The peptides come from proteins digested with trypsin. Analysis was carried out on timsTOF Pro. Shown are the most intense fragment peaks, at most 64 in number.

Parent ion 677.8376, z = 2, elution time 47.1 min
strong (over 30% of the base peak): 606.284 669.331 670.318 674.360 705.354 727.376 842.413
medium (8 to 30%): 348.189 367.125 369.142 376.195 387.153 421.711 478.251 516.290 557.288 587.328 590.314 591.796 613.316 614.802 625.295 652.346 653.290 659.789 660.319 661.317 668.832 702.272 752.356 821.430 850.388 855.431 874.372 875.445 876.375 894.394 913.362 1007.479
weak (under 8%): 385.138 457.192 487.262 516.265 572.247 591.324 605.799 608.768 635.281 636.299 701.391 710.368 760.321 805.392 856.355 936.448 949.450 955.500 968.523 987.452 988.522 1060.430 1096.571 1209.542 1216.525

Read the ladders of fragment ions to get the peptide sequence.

The 2+ precursor ion, m/z 677.8376, has neutral mass 1353.661 Da.

y series read C-terminus first; origin at water plus a proton (19.018):
y(n) 348.189: +329.171 = unidentified residues
y(n) 590.314: +242.125 = maybe E + L/I, or K + N; order not shown
y(n) 727.376: +137.062 = H
y(n) 855.431: +128.055 = Q
y(n) 968.523: +113.092 = L/I
y(n) 1096.571: +128.048 = Q
Step from the last y ion to MH+: 258.10 = tentatively E + E

b ladder, starting at 1.007 for a proton, read from the N-terminus:
b(n) 387.153: +386.146 = unidentified residues
b(n) 894.394: +507.241 = unidentified residues
b(n) 1007.479: +113.085 = L/I
How far from the last b ion to MH+ minus water? 329.18 = unidentified residues

From b 894.394, y 590.314 and the neutral mass: 129.03 = E

That gives <gap 258.10>QLQHEL<gap 329.171>; these steps do not settle the rest. L stands for leucine or isoleucine, which have the same mass.

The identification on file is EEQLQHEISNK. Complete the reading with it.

258.10 Da is EE, whose residues add up to 258.085.
329.171 Da is SNK, whose residues add up to 329.170.
The whole peptide comes to 1353.652 Da, against 1353.661 measured.

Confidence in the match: 0.99
Assignments: y3 at 348.189, b3-H2O at 369.142, b3 at 387.153, y5 at 590.314, y10²⁺ at 613.316, p-H2O²⁺ at 668.832, p-NH3²⁺ at 669.331, y6 at 727.376, y7 at 855.431, b7-H2O at 876.375, b7 at 894.394, y8 at 968.523, b8 at 1007.479, y9 at 1096.571